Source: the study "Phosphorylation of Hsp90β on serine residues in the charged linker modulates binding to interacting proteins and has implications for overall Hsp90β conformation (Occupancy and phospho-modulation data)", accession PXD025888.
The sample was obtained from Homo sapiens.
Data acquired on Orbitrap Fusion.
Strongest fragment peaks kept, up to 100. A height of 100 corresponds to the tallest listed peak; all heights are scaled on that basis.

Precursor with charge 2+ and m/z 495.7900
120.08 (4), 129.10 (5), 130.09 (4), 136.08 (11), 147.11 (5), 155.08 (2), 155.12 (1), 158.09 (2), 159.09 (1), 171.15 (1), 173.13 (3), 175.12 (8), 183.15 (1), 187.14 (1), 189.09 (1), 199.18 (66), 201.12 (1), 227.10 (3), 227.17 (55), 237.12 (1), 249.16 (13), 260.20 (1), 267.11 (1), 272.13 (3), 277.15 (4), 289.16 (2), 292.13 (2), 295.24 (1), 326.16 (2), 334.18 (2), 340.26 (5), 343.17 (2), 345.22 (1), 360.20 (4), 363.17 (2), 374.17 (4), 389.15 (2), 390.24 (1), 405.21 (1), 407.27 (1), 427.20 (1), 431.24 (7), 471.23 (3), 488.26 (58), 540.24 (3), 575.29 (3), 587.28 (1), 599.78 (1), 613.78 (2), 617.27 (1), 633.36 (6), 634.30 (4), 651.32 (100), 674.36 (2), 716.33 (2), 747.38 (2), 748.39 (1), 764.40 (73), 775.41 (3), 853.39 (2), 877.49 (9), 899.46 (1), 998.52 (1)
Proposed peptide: LLLS[+79.9663]VLPR
Confidence in the match: probable, 90%
PTMs: phosphorylation on S4; Molecular formula: C43H80N11O13P; Calculated mass: 989.5675 Da; Precursor mass error: -2.0 ppm; Source protein: Adenylate cyclase type 5 (ADCY5, O95622); Precursor neutral mass: 989.565 Da; Order not shown by the fragments: S4-P7
Peak assignments:
m/z 651.32: y5
m/z 764.40: y6
m/z 199.18: a2
m/z 227.17: b2
m/z 877.49: y7
m/z 175.12: y1
m/z 340.26: b3
m/z 634.30: y5-NH3
m/z 747.38: y6-NH3
m/z 158.09: y1-NH3
m/z 326.16: y5++
m/z 748.39: y6-NH3 iso1